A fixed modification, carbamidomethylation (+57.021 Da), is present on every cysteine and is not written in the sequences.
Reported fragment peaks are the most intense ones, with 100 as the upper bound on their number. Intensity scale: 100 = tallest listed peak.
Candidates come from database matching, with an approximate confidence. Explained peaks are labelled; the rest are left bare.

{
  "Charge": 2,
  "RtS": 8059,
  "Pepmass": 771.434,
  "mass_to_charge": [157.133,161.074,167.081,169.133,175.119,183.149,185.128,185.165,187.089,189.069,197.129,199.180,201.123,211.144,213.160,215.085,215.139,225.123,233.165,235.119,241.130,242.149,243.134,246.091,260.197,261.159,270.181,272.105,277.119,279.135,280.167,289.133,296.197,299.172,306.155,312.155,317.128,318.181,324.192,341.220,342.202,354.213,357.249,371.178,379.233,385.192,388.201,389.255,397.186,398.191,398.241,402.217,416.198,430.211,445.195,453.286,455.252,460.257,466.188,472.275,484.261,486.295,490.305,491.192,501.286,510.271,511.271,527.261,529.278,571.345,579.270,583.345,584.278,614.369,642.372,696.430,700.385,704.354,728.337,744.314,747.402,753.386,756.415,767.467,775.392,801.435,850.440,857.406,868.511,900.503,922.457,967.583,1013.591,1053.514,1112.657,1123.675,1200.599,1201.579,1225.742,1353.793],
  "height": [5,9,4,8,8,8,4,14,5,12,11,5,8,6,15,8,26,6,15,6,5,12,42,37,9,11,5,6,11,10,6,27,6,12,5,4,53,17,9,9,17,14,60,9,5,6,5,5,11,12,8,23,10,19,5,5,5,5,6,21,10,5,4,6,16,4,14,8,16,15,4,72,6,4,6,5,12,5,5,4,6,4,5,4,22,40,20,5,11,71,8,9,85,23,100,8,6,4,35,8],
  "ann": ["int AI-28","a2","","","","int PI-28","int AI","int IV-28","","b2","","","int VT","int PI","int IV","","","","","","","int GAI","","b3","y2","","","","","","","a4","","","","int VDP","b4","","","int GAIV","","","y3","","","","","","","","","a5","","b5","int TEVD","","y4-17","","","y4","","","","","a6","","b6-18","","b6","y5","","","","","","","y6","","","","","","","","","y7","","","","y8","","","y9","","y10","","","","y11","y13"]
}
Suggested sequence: GMGAIVIVTEVDPIK
Certainty: secure, 99%
Elemental formula: C69H120N16O21S | Calculated monoisotopic mass: 1540.8535 Da | Matched intensity: 54% | Bonds covered: 12 of 14 | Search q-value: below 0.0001 | From protein: Adenosylhomocysteinase (ahcY, O67240) | Observed mass: 1540.853 Da | Order not fixed by the main ion series: G1-M2, I14-K15

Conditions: The sample originates from Aquifex aeolicus. Recorded for this sample: strain: VF5; material: cells; medium: SME mineral medium with thiosulfate under H2/CO2; time: late exponential phase; extract: total protein extract (5% SDS), S-Trap digestion. The proteins were cleaved with trypsin. Peptides were fragmented with HCD and the spectra were recorded on Q Exactive.